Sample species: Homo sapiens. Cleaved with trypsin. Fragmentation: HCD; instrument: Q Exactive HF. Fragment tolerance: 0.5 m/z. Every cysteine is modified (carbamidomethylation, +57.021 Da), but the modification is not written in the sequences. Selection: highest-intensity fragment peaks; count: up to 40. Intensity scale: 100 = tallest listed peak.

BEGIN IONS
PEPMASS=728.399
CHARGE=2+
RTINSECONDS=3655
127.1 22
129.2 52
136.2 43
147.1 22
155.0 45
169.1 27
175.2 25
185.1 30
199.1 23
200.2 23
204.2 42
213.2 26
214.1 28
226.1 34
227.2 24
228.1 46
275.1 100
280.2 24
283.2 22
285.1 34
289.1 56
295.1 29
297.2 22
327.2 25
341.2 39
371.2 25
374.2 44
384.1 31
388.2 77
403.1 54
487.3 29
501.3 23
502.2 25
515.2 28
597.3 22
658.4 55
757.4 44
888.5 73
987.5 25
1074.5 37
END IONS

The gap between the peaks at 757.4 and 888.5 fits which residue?
Observed difference: 131.1. Matching residue: methionine (M). Residue mass: 131.0.

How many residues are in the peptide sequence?
16 amino acid residues.

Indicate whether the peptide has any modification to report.
Negative.

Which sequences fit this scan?
GVGPASVMVGNLVAGK
Conf.: 99%

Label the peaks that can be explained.
a2 or y1-H2O = 129.2 | y1 = 147.1 | y2 = 204.2 | b3 = 214.1 | y3 = 275.1 | a4 = 283.2 | y4 = 374.2 | y5 = 487.3 | y7 = 658.4 | y8 = 757.4 | y9 = 888.5 | y10 = 987.5 | y11 = 1074.5

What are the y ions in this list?
y1, y2, y3, y4, y5, y7, y8, y9, y10 and y11.